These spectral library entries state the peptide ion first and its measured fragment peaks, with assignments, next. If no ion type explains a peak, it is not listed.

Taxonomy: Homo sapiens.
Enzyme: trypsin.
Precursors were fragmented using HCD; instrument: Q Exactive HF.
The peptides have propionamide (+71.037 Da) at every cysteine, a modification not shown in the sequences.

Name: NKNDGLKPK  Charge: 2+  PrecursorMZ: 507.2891
84.08 <41> (immonium K-NH3), 86.10 <30> (immonium L/I), 129.10 <100> (y1-H2O), 147.11 <15> (y1), 226.12 <24> (b2-NH3)
226.16 <16> (y2-H2O), 243.14 <11> (b2), 244.17 <58> (y2), 287.10 <11> (NDG internal), 339.18 <13> (b3-H2O)
400.18 <13> (NDGL internal), 450.27 <13> (y8²⁺), 498.78 <34> (precursor-NH3²⁺), 542.37 <14> (y5), 642.32 <10> (b6)
657.39 <13> (y6), 770.42 <12> (b7), 771.43 <52> (y7)
Confidence: near certain